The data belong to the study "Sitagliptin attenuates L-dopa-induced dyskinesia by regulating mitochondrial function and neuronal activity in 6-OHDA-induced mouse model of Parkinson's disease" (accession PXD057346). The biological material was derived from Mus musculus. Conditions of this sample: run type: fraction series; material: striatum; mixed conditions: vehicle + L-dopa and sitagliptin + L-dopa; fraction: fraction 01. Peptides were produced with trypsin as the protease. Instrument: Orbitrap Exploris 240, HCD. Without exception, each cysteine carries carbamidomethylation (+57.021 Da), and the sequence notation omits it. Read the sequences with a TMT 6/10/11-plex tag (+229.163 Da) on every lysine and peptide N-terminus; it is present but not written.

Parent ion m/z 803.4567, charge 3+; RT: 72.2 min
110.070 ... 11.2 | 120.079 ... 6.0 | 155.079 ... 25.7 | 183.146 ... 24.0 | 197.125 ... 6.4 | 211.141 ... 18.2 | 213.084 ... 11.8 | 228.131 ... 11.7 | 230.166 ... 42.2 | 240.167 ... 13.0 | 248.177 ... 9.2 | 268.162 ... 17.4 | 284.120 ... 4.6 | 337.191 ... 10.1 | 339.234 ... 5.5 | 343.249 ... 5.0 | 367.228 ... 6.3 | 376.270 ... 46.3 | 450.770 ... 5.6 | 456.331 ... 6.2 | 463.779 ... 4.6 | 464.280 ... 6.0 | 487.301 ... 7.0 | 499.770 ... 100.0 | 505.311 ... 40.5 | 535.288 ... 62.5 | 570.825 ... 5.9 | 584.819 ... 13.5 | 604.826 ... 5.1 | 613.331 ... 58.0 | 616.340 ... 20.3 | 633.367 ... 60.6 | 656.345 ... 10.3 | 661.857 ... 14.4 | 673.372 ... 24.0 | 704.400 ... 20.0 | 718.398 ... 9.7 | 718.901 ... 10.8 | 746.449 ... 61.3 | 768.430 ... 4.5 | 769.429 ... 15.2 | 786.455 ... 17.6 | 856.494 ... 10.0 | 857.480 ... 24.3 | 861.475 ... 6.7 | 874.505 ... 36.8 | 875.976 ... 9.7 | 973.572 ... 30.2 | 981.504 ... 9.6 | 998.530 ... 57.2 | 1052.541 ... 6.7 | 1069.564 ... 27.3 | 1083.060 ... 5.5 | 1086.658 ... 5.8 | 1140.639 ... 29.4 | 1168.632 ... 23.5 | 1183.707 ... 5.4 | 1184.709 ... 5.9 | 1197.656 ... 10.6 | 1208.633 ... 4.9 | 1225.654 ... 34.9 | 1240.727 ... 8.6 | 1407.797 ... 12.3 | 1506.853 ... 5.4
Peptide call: RSAELPDAVGPIVQLQEK
Confidence in the match: firm, 99%
Close rivals: none
Chemical formula: C101[13C]8H184N26[15N]2O32
Mass error: -14.8 ppm
Share of listed intensity explained: 87%
Bond coverage: 13 of 17
From protein: KH domain-containing RNA-binding protein QKI (Qki, Q9QYS9)
Position in protein: 68-85
Marked peaks: 155.079: internal GP, 183.146: internal LP-CO, 211.141: internal LP, 213.084: internal PD, 228.131: internal VQ, 230.166: tag ion, 268.162: internal GPI, 284.120: internal PDA, 337.191: b(4)++, 367.228: internal VGPI, 376.270: y(1)+, 487.301: y(2)-H2O+, 499.770: b(7)++, 505.311: y(2)+, 535.288: b(8)++, 584.819: b(9)++, 613.331: b(10)++, 616.340: y(3)-NH3+, 633.367: y(3)+, 656.345: b(4)-NH3+, 661.857: b(11)++, 673.372: b(4)+, 718.398: b(12)++, 718.901: b(12)++ isotope, 746.449: y(4)+, 769.429: b(5)-NH3+, 786.455: b(5)+, 856.494: y(5)-H2O+, 857.480: y(5)-NH3+, 874.505: y(5)+, 973.572: y(6)+, 981.504: b(7)-NH3+, 998.530: b(7)+, 1052.541: b(8)-NH3+, 1069.564: b(8)+, 1086.658: y(7)+, 1140.639: a(9)+, 1168.632: b(9)+, 1183.707: y(8)+, 1184.709: y(8)+ isotope, 1197.656: a(10)+, 1208.633: b(10)-NH3+, 1225.654: b(10)+, 1240.727: y(9)+